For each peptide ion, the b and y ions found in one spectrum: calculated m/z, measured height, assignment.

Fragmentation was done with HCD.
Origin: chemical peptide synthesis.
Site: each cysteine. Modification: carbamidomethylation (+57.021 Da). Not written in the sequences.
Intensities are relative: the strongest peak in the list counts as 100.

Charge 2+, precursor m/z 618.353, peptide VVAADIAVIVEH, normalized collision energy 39
156.077:99 y1
199.144:100 b2
270.181:33 b3
285.119:40 y2
341.218:4 b4
384.188:44 y3
456.245:5 b5
497.272:29 y4
569.329:3 b6
596.340:12 y5
640.366:4 b7
667.377:15 y6
780.461:4 y7
895.488:4 y8
966.525:4 y9
1037.563:5 y10

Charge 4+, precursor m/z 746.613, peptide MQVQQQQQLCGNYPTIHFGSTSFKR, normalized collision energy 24
175.119:4 y1
260.106:29 b2
356.186:4 y9^3+
359.175:21 b3
459.914:2 y12^3+
487.233:17 b4
533.775:4 y9^2+
615.292:15 b5
624.633:15 y16^3+
662.328:8 y17^3+
689.367:48 y12^2+
705.014:4 y18^3+
743.350:17 b6
747.701:56 y19^3+
770.899:17 y13^2+
782.416:6 y7
827.920:10 y14^2+
833.073:2 y21^3+
856.431:65 y15^2+
871.409:15 b7
875.759:4 y22^3+
908.782:4 y23^3+
929.484:6 y8
936.446:100 y16^2+
992.989:42 y17^2+
999.468:17 b8
1057.018:10 y18^2+
1066.543:6 y9
1112.552:8 b9
1377.727:4 y12

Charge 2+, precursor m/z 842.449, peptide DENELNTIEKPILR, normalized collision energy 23
175.119:27 y1
245.077:9 b2
288.203:6 y2
359.120:15 b3
488.162:53 b4
498.340:100 y4
542.330:17 y9^2+
598.872:36 y10^2+
601.246:26 b5
626.435:66 y5
663.393:18 y11^2+
715.289:10 b6
720.414:66 y12^2+
755.477:69 y6
784.936:83 y13^2+
816.337:24 b7
868.561:39 y7
929.421:15 b8
969.609:37 y8
1058.464:19 b9
1083.652:65 y9
1196.736:25 y10
1325.779:4 y11
1509.780:13 b13

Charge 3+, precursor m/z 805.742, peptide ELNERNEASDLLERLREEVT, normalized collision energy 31
120.066:8 y1
219.134:3 y2
243.134:2 b2
357.177:2 b3
443.207:1 b7^2+
451.756:16 y7^2+
572.820:2 y9^2+
579.755:7 b10^2+
629.362:100 y10^2+
633.320:1 y5
636.297:2 b11^2+
642.321:2 b5
686.875:2 y11^2+
746.404:5 y6
756.363:1 b6
765.910:15 y13^2+
830.431:4 y14^2+
835.411:4 b14^2+
885.406:4 b7
887.453:10 y15^2+
970.003:2 b16^2+
1158.502:30 b10
1271.586:3 b11
1513.713:3 b13

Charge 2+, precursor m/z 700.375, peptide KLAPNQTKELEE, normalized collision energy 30
148.060:14 y1
242.186:25 b2
277.103:18 y2
313.223:100 b3
390.187:16 y3
505.785:23 b9^2+
519.230:6 y4
524.319:6 b5
544.267:25 y9^2+
562.327:33 b10^2+
579.786:24 y10^2+
626.848:43 b11^2+
647.325:18 y5
652.378:9 b6
748.372:13 y6
753.425:16 b7
881.520:20 b8
990.474:10 y8
1010.563:17 b9
1087.527:85 y9
1123.647:25 b10
1158.564:41 y10
1271.648:13 y11

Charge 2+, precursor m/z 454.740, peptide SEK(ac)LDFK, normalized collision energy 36
147.113:52 y1
217.082:20 b2
294.181:100 y2
387.187:24 b3
409.208:41 y3
522.292:29 y4
692.398:30 y5
821.440:2 y6

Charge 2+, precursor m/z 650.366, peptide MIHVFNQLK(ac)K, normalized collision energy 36
147.113:30 y1
245.132:2 b2
317.218:71 y2
382.191:100 b3
430.302:18 y3
481.259:21 b4
528.303:27 y8^2+
558.361:6 y4
628.328:7 b5
672.404:15 y5
742.370:10 b6
819.472:49 y6
870.429:11 b7
918.541:30 y7
983.513:8 b8
1055.600:8 y8

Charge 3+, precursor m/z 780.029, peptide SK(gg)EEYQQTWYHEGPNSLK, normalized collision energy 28
147.113:16 y1
260.197:5 y2
330.177:27 b2
347.229:4 y3
441.227:10 y8^2+
459.220:19 b3
522.759:6 y9^2+
558.325:5 y5
588.262:10 b4
615.346:21 y6
615.799:10 y10^2+
666.323:16 y11^2+
730.352:10 y12^2+
744.389:22 y7
751.326:15 b5
794.381:10 y13^2+
875.913:26 y14^2+
879.384:5 b6
881.448:31 y8
940.434:39 y15^2+
996.430:35 b15^2+
1004.955:100 y16^2+
1044.511:31 y9
1108.491:6 b8
1230.590:12 y10
1331.638:12 y11
1459.696:6 y12

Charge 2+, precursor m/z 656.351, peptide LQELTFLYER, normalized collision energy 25
175.119:5 y1
242.150:87 b2
304.162:6 y2
371.193:43 b3
467.225:17 y3
484.277:10 b4
580.309:16 y4
585.324:4 b5
599.809:10 y9^2+
727.377:29 y5
732.393:2 b6
828.425:48 y6
845.477:1 b7
941.509:32 y7
1070.552:100 y8
1198.610:2 y9

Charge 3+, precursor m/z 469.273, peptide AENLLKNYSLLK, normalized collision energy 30
147.113:43 y1
201.087:100 b2
260.197:34 y2
312.192:3 y5^2+
373.281:15 y3
433.261:8 y7^2+
460.313:56 y4
489.803:5 y8^2+
546.345:12 y9^2+
603.366:29 y10^2+
623.376:33 y5
669.393:4 b6
737.419:64 y6
783.436:2 b7
865.514:6 y7
978.598:2 y8

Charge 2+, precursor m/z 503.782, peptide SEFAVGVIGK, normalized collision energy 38
147.113:12 y1
204.134:62 y2
217.082:100 b2
317.218:73 y3
364.150:22 b3
416.287:8 y4
435.187:4 b4
473.308:47 y5
572.377:33 y6
643.414:25 y7
790.482:16 y8

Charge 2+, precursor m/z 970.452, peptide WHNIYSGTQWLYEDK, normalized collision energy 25
262.140:20 y2
324.146:100 b2
391.182:7 y3
438.188:40 b3
551.273:40 b4
554.246:20 y4
714.336:20 b5
877.413:47 y14^2+
1139.537:20 y9
1226.569:33 y10
1386.659:20 b11
1389.632:67 y11
1502.716:20 y12
1616.759:87 y13

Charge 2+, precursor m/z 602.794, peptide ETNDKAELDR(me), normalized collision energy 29
189.135:35 y1
231.098:4 b2
304.162:3 y2
373.214:11 y6^2+
417.246:22 y3
430.727:4 y7^2+
460.167:2 b4
487.749:52 y8^2+
538.273:52 y9^2+
546.288:36 y4
617.325:100 y5
659.299:9 b6
745.420:36 y6
788.342:4 b7
860.447:21 y7
974.490:23 y8
1016.453:10 b9